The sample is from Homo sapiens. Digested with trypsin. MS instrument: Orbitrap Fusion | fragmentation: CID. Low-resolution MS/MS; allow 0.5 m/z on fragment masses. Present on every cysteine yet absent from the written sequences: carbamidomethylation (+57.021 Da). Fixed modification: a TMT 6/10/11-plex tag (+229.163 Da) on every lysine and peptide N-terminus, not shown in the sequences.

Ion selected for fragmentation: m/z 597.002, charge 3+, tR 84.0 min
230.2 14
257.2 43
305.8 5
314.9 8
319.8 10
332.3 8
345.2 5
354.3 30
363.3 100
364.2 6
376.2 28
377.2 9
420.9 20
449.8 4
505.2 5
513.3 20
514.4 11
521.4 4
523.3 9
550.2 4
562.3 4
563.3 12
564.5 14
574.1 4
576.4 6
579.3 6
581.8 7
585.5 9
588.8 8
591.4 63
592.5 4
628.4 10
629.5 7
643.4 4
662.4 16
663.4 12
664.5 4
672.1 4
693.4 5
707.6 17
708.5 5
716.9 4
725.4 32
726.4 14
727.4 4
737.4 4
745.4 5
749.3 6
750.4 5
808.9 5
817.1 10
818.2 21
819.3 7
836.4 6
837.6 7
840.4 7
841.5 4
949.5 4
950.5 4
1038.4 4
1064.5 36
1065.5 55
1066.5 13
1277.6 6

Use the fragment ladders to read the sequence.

Precursor neutral mass is 1787.984 Da (m/z 597.002, charge state 3+).

y-ion ladder, read starting at the C-terminus, from H2O plus a proton (19.018):
y1 376.2: +357.2 = K(+229.16)
y2 513.3: +137.1 = H
y3 628.4: +115.1 = D
y4 725.4: +97.0 = P
y5 840.4: +115.0 = D
Step from the last y ion to MH+: 948.6 = an unresolved gap

Take a proton (1.007) as the start and read the b series from the N-terminus:
b(n) 563.3: +562.3 = perhaps F + W, or M(+15.99) + W, after taking off the terminal +229.16 (order unknown)
b(n) 662.4: +99.1 = V
b(n) 749.3: +86.9 = S
b(n) 836.4: +87.1 = S
b(n) 949.5: +113.1 = L/I
b(n) 1064.5: +115.0 = D

Result: <562.3>VSSLDPDHK, incomplete where a mass is shown. I and L are not distinguished.

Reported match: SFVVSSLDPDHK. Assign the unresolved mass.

- [TMT6plex]-SFV: calculated 562.332, observed 562.3
The whole peptide comes to 1787.982 Da, against 1787.984 measured.

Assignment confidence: 99%
Annotation: y2++ = 257.2, y3++ = 314.9, y4++ = 363.3, y1+ = 376.2, y1+ isotope = 377.2, y5++ = 420.9, y2+ = 513.3, b3+ = 563.3, y8++ = 564.5, y3+ = 628.4, b4+ = 662.4, b11++ = 707.6, y4+ = 725.4, y4+ isotope = 726.4, y11++ = 737.4, b5+ = 749.3, b6+ = 836.4, y5+ = 840.4, y5+ isotope = 841.5, b7+ = 949.5, b8+ = 1064.5